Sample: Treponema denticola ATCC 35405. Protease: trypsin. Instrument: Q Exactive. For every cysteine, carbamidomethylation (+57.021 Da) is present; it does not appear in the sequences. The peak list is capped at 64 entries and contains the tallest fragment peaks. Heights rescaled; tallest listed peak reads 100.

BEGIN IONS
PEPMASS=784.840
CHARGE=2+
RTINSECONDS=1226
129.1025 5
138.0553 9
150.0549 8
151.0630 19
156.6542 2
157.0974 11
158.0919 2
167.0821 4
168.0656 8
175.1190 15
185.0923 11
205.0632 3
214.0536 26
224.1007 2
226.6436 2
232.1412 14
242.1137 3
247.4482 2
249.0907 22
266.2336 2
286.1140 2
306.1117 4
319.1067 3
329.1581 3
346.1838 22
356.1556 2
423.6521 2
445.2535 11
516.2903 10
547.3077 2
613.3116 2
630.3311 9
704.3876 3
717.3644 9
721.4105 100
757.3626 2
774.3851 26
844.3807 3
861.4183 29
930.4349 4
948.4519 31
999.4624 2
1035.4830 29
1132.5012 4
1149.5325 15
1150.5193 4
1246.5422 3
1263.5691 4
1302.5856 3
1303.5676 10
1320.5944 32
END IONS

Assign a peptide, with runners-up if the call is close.
* TM[Oxidation]GNNSSSGSNAVNGR [0.99]

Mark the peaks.
175.1190 y1+
232.1412 y2+
346.1838 y3+
445.2535 y4+
516.2903 y5+
630.3311 y6+
717.3644 y7+
774.3851 y8+
861.4183 y9+
948.4519 y10+
1035.4830 y11+
1149.5325 y12+
1263.5691 y13+
1320.5944 y14+
249.0907 b2+
306.1117 b3+
158.0919 y1-NH3+
329.1581 y3-NH3+
613.3116 y6-NH3+
757.3626 y8-NH3+
930.4349 y10-H2O+
1132.5012 y12-NH3+
1246.5422 y13-NH3+
1302.5856 y14-H2O+
1303.5676 y14-NH3+
185.0923 b2-CH4SO+
242.1137 b3-CH4SO+
356.1556 b4-CH4SO+
205.0632 internal-M[Oxidation]G
286.1140 internal-GNN
319.1067 internal-M[Oxidation]GN

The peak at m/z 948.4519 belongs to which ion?
The signal at m/z 948.4519 corresponds to y10+, namely the last 10 residues (SSGSNAVNGR), charge 1+.

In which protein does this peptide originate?
Protease complex-associated polypeptide (prcA, F7ITJ4), residues 618 to 633.